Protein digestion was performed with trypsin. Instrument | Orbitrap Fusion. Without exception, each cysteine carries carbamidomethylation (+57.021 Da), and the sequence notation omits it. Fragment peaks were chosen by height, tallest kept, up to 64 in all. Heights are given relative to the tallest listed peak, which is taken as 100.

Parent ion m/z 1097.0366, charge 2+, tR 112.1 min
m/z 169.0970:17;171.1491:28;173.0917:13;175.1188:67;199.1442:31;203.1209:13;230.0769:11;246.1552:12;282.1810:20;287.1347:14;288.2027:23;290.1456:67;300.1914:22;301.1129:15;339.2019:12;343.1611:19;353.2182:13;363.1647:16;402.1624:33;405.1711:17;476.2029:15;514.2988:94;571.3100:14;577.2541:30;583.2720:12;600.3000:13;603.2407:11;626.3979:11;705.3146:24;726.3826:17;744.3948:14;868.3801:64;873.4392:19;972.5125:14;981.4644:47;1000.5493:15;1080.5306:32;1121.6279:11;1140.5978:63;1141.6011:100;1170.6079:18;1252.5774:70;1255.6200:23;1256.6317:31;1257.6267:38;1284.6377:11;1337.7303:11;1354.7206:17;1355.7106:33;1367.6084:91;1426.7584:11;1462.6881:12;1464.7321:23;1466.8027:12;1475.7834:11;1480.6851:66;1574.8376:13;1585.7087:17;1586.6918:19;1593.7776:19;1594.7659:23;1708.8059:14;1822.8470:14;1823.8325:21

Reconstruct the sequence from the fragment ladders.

The neutral mass is 2192.059 Da for the 2+ precursor at m/z 1097.0366.

We read the y series from the C-terminus, starting from water plus a proton (19.018):
y1 175.1188: +156.1010 = R
y2 290.1456: +115.0268 = D
y3 405.1711: +115.0255 = D
y5 577.2541: +172.0830 = a gap (could be A + T, in either order)
y6 705.3146: +128.0605 = Q
y7 868.3801: +163.0655 = Y
y8 981.4644: +113.0843 = L/I
y9 1080.5306: +99.0662 = V
y11 1252.5774: +172.0468 = a gap (could be D + G, in either order)
y12 1367.6084: +115.0310 = D
y13 1480.6851: +113.0767 = L/I
y14 1593.7776: +113.0925 = L/I
y15 1708.8059: +115.0283 = D
y16 1822.8470: +114.0411 = N
From the final y ion to the whole peptide (MH+): 370.22 = a gap that this step does not resolve

b series, N-terminal residue first, counted from a proton (1.007):
b2 199.1442: +198.1369 = possibly V + V
b3 300.1914: +101.0472 = T
b ion 600.3000: +300.1086 = a gap (could be H + Y, or N + W, in either order)

Joining the ladders at b 300.1914 and y 1822.8470: 71.03 = A

Combined: [198.1369]TANDLLD[172.0468]VLYQ[172.0830]DDR. These steps give only the mass of each gap. Read L as L or I.

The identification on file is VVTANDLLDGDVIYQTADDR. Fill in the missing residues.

198.1369 = VV (calculated 198.137)
172.0468 = GD (calculated 172.048)
172.0830 = TA (calculated 172.085)
Calculated mass 2192.060 Da; observed 2192.059 Da.

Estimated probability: 99%
Labelled peaks: 171.1491 [a2], 173.0917 [TA internal], 175.1188 [y1], 199.1442 [b2], 230.0769 [ND internal], 282.1810 [b3-H2O], 287.1347 [TAN internal], 290.1456 [y2], 300.1914 [b3], 301.1129 [AND internal], 343.1611 [NDL internal], 353.2182 [b4-H2O], 402.1624 [TAND internal], 405.1711 [y3], 577.2541 [y5], 583.2720 [b6-NH3], 600.3000 [b6], 705.3146 [y6], 868.3801 [y7], 981.4644 [y8], 1080.5306 [y9], 1252.5774 [y11], 1367.6084 [y12], 1462.6881 [y13-H2O], 1480.6851 [y13], 1593.7776 [y14], 1708.8059 [y15], 1822.8470 [y16]